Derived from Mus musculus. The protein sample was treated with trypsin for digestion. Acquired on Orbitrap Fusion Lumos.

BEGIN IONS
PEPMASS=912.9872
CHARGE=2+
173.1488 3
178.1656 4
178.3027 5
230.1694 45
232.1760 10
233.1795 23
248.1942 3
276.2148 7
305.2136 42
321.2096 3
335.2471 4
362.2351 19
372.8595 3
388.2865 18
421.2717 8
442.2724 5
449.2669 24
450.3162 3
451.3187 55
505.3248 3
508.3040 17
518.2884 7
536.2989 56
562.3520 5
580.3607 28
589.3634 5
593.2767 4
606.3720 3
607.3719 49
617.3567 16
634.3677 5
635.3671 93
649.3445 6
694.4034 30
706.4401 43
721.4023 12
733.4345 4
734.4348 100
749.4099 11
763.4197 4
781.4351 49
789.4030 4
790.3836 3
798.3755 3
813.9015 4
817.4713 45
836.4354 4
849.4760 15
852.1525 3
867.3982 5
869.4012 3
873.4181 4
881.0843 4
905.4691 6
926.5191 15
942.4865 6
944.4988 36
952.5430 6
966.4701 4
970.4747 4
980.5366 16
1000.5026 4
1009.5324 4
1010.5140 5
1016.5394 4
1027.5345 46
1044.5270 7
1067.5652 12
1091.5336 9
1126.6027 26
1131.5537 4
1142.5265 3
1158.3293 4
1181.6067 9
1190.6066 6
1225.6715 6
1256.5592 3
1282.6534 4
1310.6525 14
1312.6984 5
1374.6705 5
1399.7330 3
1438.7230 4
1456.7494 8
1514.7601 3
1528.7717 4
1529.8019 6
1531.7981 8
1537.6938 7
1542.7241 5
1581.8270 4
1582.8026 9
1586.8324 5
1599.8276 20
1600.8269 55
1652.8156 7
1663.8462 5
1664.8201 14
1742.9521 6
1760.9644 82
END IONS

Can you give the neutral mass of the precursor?
1823.960 Da, the result of (m/z minus 1.00728) times 2.

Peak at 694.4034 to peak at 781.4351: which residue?
They sit 87.0317 apart, and that matches serine (S) (residue mass 87.0320).

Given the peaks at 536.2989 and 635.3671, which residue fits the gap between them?
That is a gap of 99.0682, so it matches valine (V) (residue mass 99.0684).

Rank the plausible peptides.
(tmtpro)-GSSVVM(ox)YSNEK(tmtpro) [secure, 99%]

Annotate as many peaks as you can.
whole tag 305.2136, b1 362.2351, a2 421.2717, b2 449.2669, y1 451.3187, a3 508.3040, b3-H2O 518.2884, b3 536.2989, y2-H2O 562.3520, y2 580.3607, a4 607.3719, b4-H2O 617.3567, b4 635.3671, y3 694.4034, a5 706.4401, b5 734.4348, y4-H2O 763.4197, y4 781.4351, b6-CH4SO 817.4713, y5 944.4988, b7-CH4SO 980.5366, a7 1016.5394, y6-CH4SO 1027.5345, b7 1044.5270, b8-CH4SO 1067.5652, y6 1091.5336, y7-CH4SO 1126.6027, b9-CH4SO 1181.6067, y7 1190.6066, y8-CH4SO 1225.6715, b10-CH4SO 1310.6525, y9-CH4SO 1312.6984, y10-CH4SO 1399.7330

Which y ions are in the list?
y1, y2, y3, y4, y5, y6 and y7.